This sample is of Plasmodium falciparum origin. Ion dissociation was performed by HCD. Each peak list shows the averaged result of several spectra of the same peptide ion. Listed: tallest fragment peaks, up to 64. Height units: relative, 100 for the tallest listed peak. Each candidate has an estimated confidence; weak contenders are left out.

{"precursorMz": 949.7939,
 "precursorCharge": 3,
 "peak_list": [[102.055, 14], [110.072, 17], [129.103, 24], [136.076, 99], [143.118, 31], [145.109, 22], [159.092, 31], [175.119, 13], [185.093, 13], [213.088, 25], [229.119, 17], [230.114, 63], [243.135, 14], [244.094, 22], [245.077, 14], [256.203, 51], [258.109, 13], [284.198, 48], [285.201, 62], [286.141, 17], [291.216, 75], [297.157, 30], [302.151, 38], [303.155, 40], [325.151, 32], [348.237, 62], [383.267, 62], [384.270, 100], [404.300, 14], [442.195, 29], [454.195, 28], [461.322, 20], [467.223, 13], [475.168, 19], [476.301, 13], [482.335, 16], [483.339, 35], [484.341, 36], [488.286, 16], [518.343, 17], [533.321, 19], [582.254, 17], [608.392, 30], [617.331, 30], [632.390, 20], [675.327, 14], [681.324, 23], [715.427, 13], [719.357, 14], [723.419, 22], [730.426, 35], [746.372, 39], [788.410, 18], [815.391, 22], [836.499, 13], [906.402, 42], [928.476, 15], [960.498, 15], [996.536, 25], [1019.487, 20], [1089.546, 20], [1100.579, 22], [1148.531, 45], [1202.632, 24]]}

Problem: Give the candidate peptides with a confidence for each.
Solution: (+144.10)-ETLEEC(+57.02)IEYPTQDVC(+57.02)LDFIGK(+144.10) (almost certain, 99%)

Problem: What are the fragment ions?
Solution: 102.06 imm E, 136.08 imm Y, 145.11 cleaved tag, 291.22 y1, 348.24 y2, 442.20 PTQD internal, 461.32 y3, 488.29 b3, 608.39 y4, 617.33 b4, 723.42 y5, 746.37 b5, 836.50 y6, 906.40 b6, 996.54 y7, 1019.49 b7, 1148.53 b8

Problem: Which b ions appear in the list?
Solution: b3, b4, b5, b6, b7 and b8.

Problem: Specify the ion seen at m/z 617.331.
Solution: You are looking at b4 at m/z 617.331, which corresponds to the first 4 residues (ETLE), charge 1+.

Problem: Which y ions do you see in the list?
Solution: y1, y2, y3, y4, y5, y6 and y7.